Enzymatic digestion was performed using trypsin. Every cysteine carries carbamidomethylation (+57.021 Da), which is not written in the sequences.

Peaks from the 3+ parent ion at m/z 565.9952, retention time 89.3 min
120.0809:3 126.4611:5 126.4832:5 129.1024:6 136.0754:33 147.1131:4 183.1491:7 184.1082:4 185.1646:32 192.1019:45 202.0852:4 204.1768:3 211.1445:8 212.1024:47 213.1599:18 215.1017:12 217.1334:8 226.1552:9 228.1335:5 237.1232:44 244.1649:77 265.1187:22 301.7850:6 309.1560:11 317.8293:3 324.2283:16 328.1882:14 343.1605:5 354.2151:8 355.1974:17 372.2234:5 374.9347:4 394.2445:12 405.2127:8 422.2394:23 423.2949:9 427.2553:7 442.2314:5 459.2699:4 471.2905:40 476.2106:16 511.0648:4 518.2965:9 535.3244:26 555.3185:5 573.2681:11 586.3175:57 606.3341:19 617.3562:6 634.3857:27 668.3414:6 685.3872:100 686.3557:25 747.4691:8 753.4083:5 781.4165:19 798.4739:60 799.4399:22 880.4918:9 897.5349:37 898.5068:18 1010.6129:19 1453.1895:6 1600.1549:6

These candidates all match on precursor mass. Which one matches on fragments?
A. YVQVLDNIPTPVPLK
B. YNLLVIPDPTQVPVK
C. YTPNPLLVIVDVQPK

Result: C, YTPNPLLVIVDVQPK. b and y ions with a match: 1 for A, 1 for B and 15 for C.

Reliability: 0.99
Labelled peaks:
- 129.1024: y1-H2O
- 136.0754: immonium Y
- 147.1131: y1
- 183.1491: internal-PL-CO
- 184.1082: internal-PN-CO
- 185.1646: internal-LV-CO
- 211.1445: internal-PL
- 212.1024: internal-PN
- 213.1599: internal-LV
- 215.1017: internal-VD
- 226.1552: y2-H2O
- 228.1335: internal-VQ
- 237.1232: a2
- 244.1649: y2
- 265.1187: b2
- 309.1560: internal-PNP
- 324.2283: internal-PLL
- 328.1882: internal-IVD
- 343.1605: internal-DVQ
- 354.2151: y3-H2O
- 355.1974: y3-NH3
- 372.2234: y3
- 422.2394: internal-PNPL
- 423.2949: internal-PLLV
- 427.2553: internal-VIVD
- 442.2314: internal-VDVQ
- 471.2905: y4
- 476.2106: b4
- 535.3244: internal-PNPLL
- 573.2681: b5
- 586.3175: y5
- 668.3414: b6-H2O
- 685.3872: y6
- 686.3557: b6
- 781.4165: b7-H2O
- 798.4739: y7
- 799.4399: b7
- 880.4918: b8-H2O
- 897.5349: y8
- 898.5068: b8
- 1010.6129: y9